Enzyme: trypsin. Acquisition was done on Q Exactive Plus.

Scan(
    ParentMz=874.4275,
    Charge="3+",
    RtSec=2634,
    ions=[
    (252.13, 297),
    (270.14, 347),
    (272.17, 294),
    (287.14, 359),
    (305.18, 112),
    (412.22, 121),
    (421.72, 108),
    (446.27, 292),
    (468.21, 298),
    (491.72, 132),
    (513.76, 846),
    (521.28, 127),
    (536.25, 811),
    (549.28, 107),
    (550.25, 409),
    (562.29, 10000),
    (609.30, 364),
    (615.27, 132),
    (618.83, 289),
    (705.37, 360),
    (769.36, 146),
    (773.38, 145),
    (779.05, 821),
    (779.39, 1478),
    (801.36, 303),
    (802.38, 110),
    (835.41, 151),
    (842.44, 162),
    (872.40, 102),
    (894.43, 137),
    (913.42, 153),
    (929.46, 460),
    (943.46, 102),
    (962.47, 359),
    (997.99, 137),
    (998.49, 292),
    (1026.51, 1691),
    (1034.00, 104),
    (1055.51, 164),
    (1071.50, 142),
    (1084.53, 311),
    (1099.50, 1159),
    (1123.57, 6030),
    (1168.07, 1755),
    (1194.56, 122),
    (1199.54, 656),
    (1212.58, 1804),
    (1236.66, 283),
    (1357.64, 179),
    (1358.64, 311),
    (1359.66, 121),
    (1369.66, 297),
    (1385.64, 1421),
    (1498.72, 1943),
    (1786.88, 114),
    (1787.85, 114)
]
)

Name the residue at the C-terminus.
Arginine, i.e. R.

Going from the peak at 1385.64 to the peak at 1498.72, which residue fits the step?
The interval measures 113.08 and matches leucine or isoleucine (L/I), residue mass 113.08.

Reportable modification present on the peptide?
Yes; acetylation on the N-terminus and carbamidomethylation on C19.

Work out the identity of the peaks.
446.27 is y4; 705.37 is y6; 842.44 is y7; 421.72 is y7++; 929.46 is y8; 1026.51 is y9; 513.76 is y9++; 1123.57 is y10; 562.29 is y10++; 1236.66 is y11; 618.83 is y11++; 1786.88 is y16; 962.47 is y17++; 997.99 is y18++; 1168.07 is y22++; 779.05 is y22+++; 287.14 is b2; 835.41 is b8; 1055.51 is b10; 1199.54 is b12; 1385.64 is b13; 1498.72 is b14; 609.30 is b6-H2O; 1357.64 is a13; 252.13 is int(PAT-H2O); 270.14 is int(PAT); 412.22 is int(PATAA); 549.28 is int(PATAAH); 779.39 is y22+++ isotope; 998.49 is y18++ isotope

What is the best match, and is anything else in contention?
(+42.01)-MIPATAAHGYSGWIPPSHC(+57.02)VGTLR
Confidence in the match: 99%
Runners-up: none